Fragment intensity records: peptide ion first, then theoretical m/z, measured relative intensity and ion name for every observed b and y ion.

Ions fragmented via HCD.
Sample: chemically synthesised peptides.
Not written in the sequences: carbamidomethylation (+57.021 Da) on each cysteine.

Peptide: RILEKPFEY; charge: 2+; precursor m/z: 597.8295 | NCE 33
- (182.081,15) = y(1)+
- (270.192,6) = b(2)+
- (311.124,5) = y(2)+
- (320.711,1) = b(5)++
- (369.237,20) = b(6)++
- (383.277,15) = b(3)+
- (442.771,26) = b(7)++
- (458.192,4) = y(3)+
- (507.293,38) = b(8)++
- (512.319,56) = b(4)+
- (555.245,24) = y(4)+
- (640.414,100) = b(5)+
- (683.340,4) = y(5)+
- (737.467,5) = b(6)+
- (812.383,1) = y(6)+
- (884.535,22) = b(7)+
- (925.467,2) = y(7)+
- (1013.578,4) = b(8)+
- (1038.551,2) = y(8)+

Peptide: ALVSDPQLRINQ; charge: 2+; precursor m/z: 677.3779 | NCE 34
- (147.076,5) = y(1)+
- (185.128,51) = b(2)+
- (261.119,4) = y(2)+
- (284.197,10) = b(3)+
- (371.229,2) = b(4)+
- (374.203,1) = y(3)+
- (434.754,16) = y(7)++
- (486.256,1) = b(5)+
- (492.267,1) = y(8)++
- (530.305,7) = y(4)+
- (585.317,1) = y(10)++
- (643.389,7) = y(5)+
- (711.367,1) = b(7)+
- (771.447,4) = y(6)+
- (868.500,100) = y(7)+
- (980.552,3) = b(9)+
- (983.527,10) = y(8)+
- (1070.559,32) = y(9)+
- (1093.636,1) = b(10)+
- (1169.627,11) = y(10)+
- (1207.679,2) = b(11)+

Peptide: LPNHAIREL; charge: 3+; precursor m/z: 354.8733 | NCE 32
- (132.102,4) = y(1)+
- (369.716,44) = y(6)++
- (417.246,24) = y(3)+
- (426.738,17) = y(7)++
- (466.259,3) = b(8)++
- (475.264,9) = y(8)++
- (530.330,50) = y(4)+
- (533.283,2) = b(5)+
- (601.367,100) = y(5)+
- (738.426,59) = y(6)+
- (852.469,28) = y(7)+

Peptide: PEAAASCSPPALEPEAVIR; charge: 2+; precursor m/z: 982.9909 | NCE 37
- (175.119,20) = y(1)+
- (227.103,70) = b(2)+
- (288.203,6) = y(2)+
- (298.140,100) = b(3)+
- (369.177,40) = b(4)+
- (387.271,5) = y(3)+
- (440.214,13) = b(5)+
- (458.309,25) = y(4)+
- (527.246,6) = b(6)+
- (547.814,3) = y(10)++
- (587.351,2) = y(5)+
- (596.340,12) = y(11)++
- (684.404,64) = y(6)+
- (687.277,2) = b(7)+
- (774.309,1) = b(8)+
- (813.446,10) = y(7)+
- (926.531,7) = y(8)+
- (997.568,5) = y(9)+
- (1094.620,20) = y(10)+
- (1191.673,58) = y(11)+
- (1278.705,19) = y(12)+
- (1438.736,11) = y(13)+
- (1525.768,16) = y(14)+
- (1596.805,9) = y(15)+
- (1667.842,3) = y(16)+
- (1738.879,2) = y(17)+

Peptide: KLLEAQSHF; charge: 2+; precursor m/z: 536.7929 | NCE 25
- (166.086,74) = y(1)+
- (242.186,31) = b(2)+
- (303.145,21) = y(2)+
- (355.270,16) = b(3)+
- (390.177,26) = y(3)+
- (416.203,3) = y(7)++
- (454.253,96) = b(8)++
- (472.745,4) = y(8)++
- (484.313,11) = b(4)+
- (518.236,13) = y(4)+
- (555.350,6) = b(5)+
- (589.273,34) = y(5)+
- (683.409,8) = b(6)+
- (718.315,38) = y(6)+
- (770.441,16) = b(7)+
- (831.400,100) = y(7)+
- (907.500,6) = b(8)+
- (944.484,64) = y(8)+

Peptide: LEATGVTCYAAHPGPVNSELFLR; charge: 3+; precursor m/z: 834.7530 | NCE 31
- (175.119,19) = y(1)+
- (243.134,100) = b(2)+
- (288.203,4) = y(2)+
- (314.171,26) = b(3)+
- (339.203,7) = y(5)++
- (415.219,10) = b(4)+
- (435.271,3) = y(3)+
- (472.240,6) = b(5)+
- (489.274,4) = y(8)++
- (537.801,7) = y(9)++
- (571.309,4) = b(6)+
- (614.838,31) = y(11)++
- (683.367,12) = y(12)++
- (718.886,5) = y(13)++
- (754.404,16) = y(14)++
- (764.430,5) = y(6)+
- (832.387,6) = b(8)+
- (835.936,43) = y(15)++
- (878.473,7) = y(7)+
- (915.951,25) = y(16)++
- (966.475,71) = y(17)++
- (1016.009,17) = y(18)++
- (1044.520,52) = y(19)++
- (1074.594,11) = y(9)+
- (1095.044,31) = y(20)++
- (1130.563,38) = y(21)++
- (1195.084,7) = y(22)++
- (1228.668,97) = y(11)+
- (1365.727,12) = y(12)+
- (1436.765,7) = y(13)+

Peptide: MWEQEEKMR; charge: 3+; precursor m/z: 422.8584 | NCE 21
- (175.119,1) = y(1)+
- (282.152,2) = y(4)++
- (306.159,2) = y(2)+
- (318.127,7) = b(2)+
- (410.703,4) = y(6)++
- (434.254,1) = y(3)+
- (475.224,39) = y(7)++
- (563.297,1) = y(4)+
- (568.264,100) = y(8)++
- (692.340,1) = y(5)+
- (820.398,2) = y(6)+

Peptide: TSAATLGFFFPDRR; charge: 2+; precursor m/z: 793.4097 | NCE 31
- (175.119,31) = y(1)+
- (189.087,5) = b(2)+
- (260.124,12) = b(3)+
- (331.161,6) = b(4)+
- (331.220,100) = y(2)+
- (432.209,5) = b(5)+
- (492.756,3) = y(7)++
- (521.267,6) = y(8)++
- (543.300,7) = y(4)+
- (545.293,5) = b(6)+
- (577.809,4) = y(9)++
- (602.314,4) = b(7)+
- (628.333,4) = y(10)++
- (663.851,5) = y(11)++
- (690.368,4) = y(5)+
- (699.370,8) = y(12)++
- (742.886,5) = y(13)++
- (749.383,5) = b(8)+
- (837.437,3) = y(6)+
- (896.451,5) = b(9)+
- (984.505,2) = y(7)+
- (1041.526,9) = y(8)+
- (1043.520,5) = b(10)+
- (1154.611,3) = y(9)+
- (1255.599,7) = b(12)+
- (1411.700,5) = b(13)+

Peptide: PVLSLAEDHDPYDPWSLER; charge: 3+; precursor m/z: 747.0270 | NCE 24
- (175.119,10) = y(1)+
- (197.128,98) = b(2)+
- (304.162,3) = y(2)+
- (310.213,33) = b(3)+
- (394.208,23) = y(6)++
- (397.245,11) = b(4)+
- (417.246,3) = y(3)+
- (451.722,5) = y(7)++
- (481.751,8) = b(9)++
- (504.278,9) = y(4)+
- (510.329,7) = b(5)+
- (539.264,53) = b(10)++
- (581.366,4) = b(6)+
- (581.780,21) = y(9)++
- (587.791,3) = b(11)++
- (639.293,4) = y(10)++
- (669.322,6) = b(12)++
- (690.357,10) = y(5)+
- (707.823,9) = y(11)++
- (726.836,59) = b(13)++
- (765.336,7) = y(12)++
- (775.362,3) = b(14)++
- (787.410,76) = y(6)+
- (825.435,5) = b(8)+
- (829.858,5) = y(13)++
- (865.376,24) = y(14)++
- (868.402,3) = b(15)++
- (902.437,11) = y(7)+
- (921.918,14) = y(15)++
- (962.494,4) = b(9)+
- (965.434,50) = y(16)++
- (1021.976,100) = y(17)++
- (1071.510,15) = y(18)++
- (1077.521,9) = b(10)+
- (1162.553,29) = y(9)+
- (1277.580,5) = y(10)+
- (1452.664,3) = b(13)+

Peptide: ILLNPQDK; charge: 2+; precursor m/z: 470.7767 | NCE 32
- (147.113,2) = y(1)+
- (227.175,41) = b(2)+
- (244.129,1) = y(4)++
- (262.140,9) = y(2)+
- (340.259,2) = b(3)+
- (390.198,4) = y(3)+
- (414.235,1) = y(7)++
- (454.302,1) = b(4)+
- (487.251,100) = y(4)+
- (601.294,31) = y(5)+
- (714.378,66) = y(6)+
- (827.462,26) = y(7)+